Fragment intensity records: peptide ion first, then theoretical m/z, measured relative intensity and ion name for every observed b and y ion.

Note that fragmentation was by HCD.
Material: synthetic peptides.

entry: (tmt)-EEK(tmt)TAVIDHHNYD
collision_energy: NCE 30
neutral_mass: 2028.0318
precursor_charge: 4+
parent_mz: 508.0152
134.04   6 (y1)
297.11   5 (y2)
343.14   2 (y5^2+)
423.26   8 (b3^2+)
457.19   3 (y7^2+)
473.78   15 (b4^2+)
494.62   3 (b9^3+)
509.30   100 (b5^2+)
540.30   11 (b10^3+)
548.21   4 (y4)
558.84   47 (b6^2+)
578.32   48 (b11^3+)
632.67   4 (b12^3+)
672.89   18 (b8^2+)
685.27   3 (y5)
741.42   16 (b9^2+)
800.30   6 (y6)
913.38   4 (y7)

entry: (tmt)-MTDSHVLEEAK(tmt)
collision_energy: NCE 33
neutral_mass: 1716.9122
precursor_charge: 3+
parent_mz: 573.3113
376.28   12 (y1)
401.19   100 (b5^2+)
447.31   24 (y2)
450.73   32 (b6^2+)
507.27   11 (b7^2+)
571.79   9 (b8^2+)
576.36   26 (y3)
577.29   19 (b3)
636.31   5 (b9^2+)
664.32   41 (b4)
705.40   36 (y4)
801.38   20 (b5)
818.48   46 (y5)
900.44   3 (b6)
917.55   10 (y6)

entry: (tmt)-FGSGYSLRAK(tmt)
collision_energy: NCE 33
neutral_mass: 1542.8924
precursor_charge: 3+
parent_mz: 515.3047
224.16   3 (y2^2+)
302.21   5 (y3^2+)
358.75   13 (y4^2+)
376.28   61 (y1)
377.24   18 (b1)
402.27   4 (y5^2+)
434.26   5 (b2)
447.31   100 (y2)
483.80   3 (y6^2+)
512.31   11 (y7^2+)
521.29   9 (b3)
549.30   43 (b8^2+)
555.83   8 (y8^2+)
578.31   45 (b4)
584.34   59 (y9^2+)
741.38   33 (b5)
828.41   30 (b6)
941.49   5 (b7)

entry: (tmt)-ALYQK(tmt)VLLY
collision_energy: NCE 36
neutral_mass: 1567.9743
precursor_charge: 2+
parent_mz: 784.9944
182.08   1 (y1)
295.17   2 (y2)
301.21   27 (b1)
414.29   24 (b2)
531.84   63 (b5^2+)
577.35   17 (b3)
578.35   3 (y7^2+)
581.37   98 (b6^2+)
637.92   100 (b7^2+)
694.46   46 (b8^2+)
705.41   17 (b4)
864.58   10 (y5)
992.63   10 (y6)
1062.67   4 (b5)
1155.70   11 (y7)
1161.74   3 (b6)
1268.78   7 (y8)

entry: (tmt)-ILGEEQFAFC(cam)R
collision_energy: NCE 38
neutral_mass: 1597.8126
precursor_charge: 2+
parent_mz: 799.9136
175.12   50 (y1)
335.15   12 (y2)
343.25   100 (b1)
456.34   38 (b2)
482.22   10 (y3)
513.36   15 (b3)
553.26   11 (y4)
642.40   31 (b4)
700.32   8 (y5)
771.45   24 (b5)
828.38   16 (y6)
899.50   32 (b6)
957.42   13 (y7)
1046.57   11 (b7)
1086.47   3 (y8)
1117.61   12 (b8)
1143.49   19 (y9)
1256.57   27 (y10)
1264.68   2 (b9)

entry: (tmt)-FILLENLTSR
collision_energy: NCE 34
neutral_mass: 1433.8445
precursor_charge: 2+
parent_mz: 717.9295
175.12   40 (y1)
262.15   10 (y2)
363.20   8 (y3)
377.24   100 (b1)
476.28   7 (y4)
490.32   70 (b2)
590.33   54 (y5)
603.41   70 (b3)
716.49   57 (b4)
719.37   28 (y6)
832.45   43 (y7)
845.53   56 (b5)
945.54   72 (y8)
959.58   50 (b6)
1058.62   74 (y9)
1072.66   21 (b7)
1173.71   11 (b8)
1260.74   9 (b9)